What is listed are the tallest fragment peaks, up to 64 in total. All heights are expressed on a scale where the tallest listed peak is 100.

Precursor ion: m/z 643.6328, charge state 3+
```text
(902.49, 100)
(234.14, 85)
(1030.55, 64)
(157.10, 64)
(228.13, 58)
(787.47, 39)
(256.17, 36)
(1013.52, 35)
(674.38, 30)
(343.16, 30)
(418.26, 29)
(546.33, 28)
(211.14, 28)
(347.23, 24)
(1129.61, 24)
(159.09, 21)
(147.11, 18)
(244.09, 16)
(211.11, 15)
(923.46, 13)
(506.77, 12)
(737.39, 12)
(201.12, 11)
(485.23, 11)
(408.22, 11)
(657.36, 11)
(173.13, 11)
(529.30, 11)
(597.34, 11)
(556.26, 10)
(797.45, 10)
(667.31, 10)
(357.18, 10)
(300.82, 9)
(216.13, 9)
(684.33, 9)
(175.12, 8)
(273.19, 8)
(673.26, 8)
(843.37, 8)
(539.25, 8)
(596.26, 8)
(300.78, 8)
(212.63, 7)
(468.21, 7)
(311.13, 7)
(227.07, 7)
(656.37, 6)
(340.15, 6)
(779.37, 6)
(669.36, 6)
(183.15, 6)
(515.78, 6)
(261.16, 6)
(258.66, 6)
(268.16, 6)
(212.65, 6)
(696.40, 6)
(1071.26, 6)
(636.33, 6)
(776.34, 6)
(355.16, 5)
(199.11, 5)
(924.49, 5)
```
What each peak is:
* 147.11 = y1 +K
* 261.16 = y3 +GG
* 408.22 = y4 +F
* 636.33 = y6 +VE
* 737.39 = y7 +T
* 923.46 = y8 +W
* 673.26 = b6
* 843.37 = b8 +IG
* 159.09 = imm(W)
Best candidate: TAHSEM(ox)IGYWTVEFGGK
Assignment confidence: very likely
Alternatives: n/a
Intensity explained: 9% | Backbone bonds with an ion: 8 of 16 | Observed mass: 1927.877 Da | Stretches of unproven order: T1-M6, I7-G8, V12-E13
Another precursor seems to contribute: GVVQDLQQAISK [z=2] - b2 157.10, y2 234.14, b3 256.17, y3 347.23, y4 418.26, y6 674.38, y7 787.47, y8 902.49, y9 1030.55, y10 1129.61

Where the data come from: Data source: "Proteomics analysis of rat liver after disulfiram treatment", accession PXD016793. Biological source: Rattus norvegicus. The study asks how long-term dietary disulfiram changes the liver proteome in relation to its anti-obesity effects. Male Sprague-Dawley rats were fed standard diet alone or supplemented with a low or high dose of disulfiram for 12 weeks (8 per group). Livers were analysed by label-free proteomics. The sample: strain: Sprague-Dawley; material: liver; treatment: none (standard diet alone); dose: 0 mg/kg body weight; medium: standard diet; time: 12 weeks. Digested with trypsin. For these measurements the instrument was Q Exactive and fragmentation was done by HCD.